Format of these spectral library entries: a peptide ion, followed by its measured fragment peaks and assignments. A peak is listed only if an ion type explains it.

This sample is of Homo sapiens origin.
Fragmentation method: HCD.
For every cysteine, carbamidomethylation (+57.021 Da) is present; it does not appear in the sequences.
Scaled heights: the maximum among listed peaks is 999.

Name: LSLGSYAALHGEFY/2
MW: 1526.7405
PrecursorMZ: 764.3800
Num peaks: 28
102.06 72 Imm-E
110.07 181 Imm-H
120.08 999 Imm-F
136.08 463 Imm-Y
143.12 180 internal LG-CO
157.13 107 internal AL-CO
171.11 154 internal LG
173.13 708 a_2
182.08 148 y_1
183.11 123 b_2-H2O
185.13 157 internal AL
201.12 643 b_2
258.15 161 internal SLG
296.20 206 b_3-H2O
324.13 44 internal HGE
329.15 232 y_2
471.20 52 internal HGEF
652.27 363 y_5
655.32 70 y_12-H2O++
836.39 184 y_7
889.42 61 y_8-H2O
907.43 243 y_8
1070.49 190 y_9
1157.51 169 y_10
1199.59 116 b_12
1214.54 551 y_11
1327.62 60 y_12
1414.64 155 y_13
How sure: 0.99

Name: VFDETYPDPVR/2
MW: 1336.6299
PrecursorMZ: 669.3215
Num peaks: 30
102.06 29 Imm-E
120.08 735 Imm-F
136.08 103 Imm-Y
175.12 161 y_1
213.09 51 internal PD
217.08 32 internal DE-CO
219.15 757 a_2
235.11 30 internal FD-CO
245.08 97 internal DE
247.14 220 b_2
263.10 141 internal FD
265.12 28 internal TY
328.11 105 internal DET-H2O
346.12 90 internal DET
354.21 50 y_3-NH3
362.17 201 b_3
371.24 999 y_3
392.14 83 internal FDE
486.27 37 y_4
566.29 48 y_5-NH3
574.25 35 b_5-H2O
583.32 709 y_5
746.38 341 y_6
847.43 341 y_7
958.47 39 y_8-H2O
976.47 199 y_8
1073.49 33 y_9-H2O
1074.49 43 y_9-H2O isotope
1091.50 609 y_9
1238.57 95 y_10
How sure: 0.99

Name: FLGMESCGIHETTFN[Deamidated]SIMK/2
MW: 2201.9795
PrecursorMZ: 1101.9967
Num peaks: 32
104.05 106 Imm-M
110.07 193 Imm-H
120.08 271 Imm-F
129.10 237 y_1-H2O
130.09 132 y_1-NH3
147.11 335 y_1
203.10 69 internal TT
233.17 384 a_2
261.16 76 b_2
278.15 802 y_2
318.18 462 b_3
391.23 150 y_3
478.27 999 y_4
578.27 97 b_5
593.29 620 y_5
740.37 131 y_6
813.37 260 y_14++
877.89 101 y_15++
942.46 253 y_8
963.43 83 b_17++
971.92 448 y_17++
1071.51 224 y_9
1092.99 300 prec-H2O++
1132.48 252 b_10
1208.56 601 y_10
1261.53 250 b_11
1378.65 280 y_12
1538.68 260 y_13
1610.71 90 b_14
1625.73 271 y_14
1725.73 224 b_15
1754.78 107 y_15
How sure: 0.99